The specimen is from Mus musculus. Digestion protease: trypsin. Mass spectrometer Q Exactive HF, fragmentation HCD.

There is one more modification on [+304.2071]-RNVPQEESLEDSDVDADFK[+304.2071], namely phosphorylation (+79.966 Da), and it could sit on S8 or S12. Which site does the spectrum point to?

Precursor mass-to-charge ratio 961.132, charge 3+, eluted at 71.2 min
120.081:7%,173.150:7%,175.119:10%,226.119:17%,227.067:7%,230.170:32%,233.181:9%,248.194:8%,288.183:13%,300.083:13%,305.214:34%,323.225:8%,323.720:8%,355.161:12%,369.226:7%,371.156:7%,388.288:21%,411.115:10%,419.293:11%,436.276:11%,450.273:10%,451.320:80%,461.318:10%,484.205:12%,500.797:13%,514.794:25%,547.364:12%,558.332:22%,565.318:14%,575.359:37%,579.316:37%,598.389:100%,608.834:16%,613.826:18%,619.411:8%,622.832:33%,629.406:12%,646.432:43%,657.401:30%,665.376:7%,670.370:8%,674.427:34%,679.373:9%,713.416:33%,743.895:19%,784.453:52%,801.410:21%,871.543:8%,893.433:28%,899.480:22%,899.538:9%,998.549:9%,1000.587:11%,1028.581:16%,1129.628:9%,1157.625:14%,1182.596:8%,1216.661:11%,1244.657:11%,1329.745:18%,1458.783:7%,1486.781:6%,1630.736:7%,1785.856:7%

S12 is the modified position, so the peptide reads [+304.2071]-RNVPQEESLEDS[+79.9663]DVDADFK[+304.2071]. With the modification on S12 there is a fit to b8²⁺ at 622.832, b10²⁺ at 743.895 and b11²⁺ at 801.410; with it on S8 there is not.

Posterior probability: 99%
Ion assignments:
ion	m/z
y2	598.39
y1	451.32
y4	784.45
a3	646.43
b7²⁺	579.32
b2	575.36
cleaved tag	305.21
b3	674.43
b8²⁺	622.83
y3	713.42
b3-NH3	657.40
b13-H3PO4²⁺	893.43
b6²⁺	514.79
b2-NH3	558.33
y5	899.48
b11²⁺	801.41
b10²⁺	743.90
b8-H2O²⁺	613.83
int PQ	226.12
b6	1028.58
b7	1157.63
b2²⁺	288.18
a2	547.36
int PQE	355.16
int PQEE	484.21
a6	1000.59
b8	1244.66
a8	1216.66
b5²⁺	450.27
b1	461.32
y6	998.55
a7	1129.63
b5	899.54
b9²⁺	679.37
a5	871.54
b9-H2O²⁺	670.37
y8-H3PO4	1182.60
a10	1458.78
imm F	120.08
b13-H3PO4	1785.86
b10	1486.78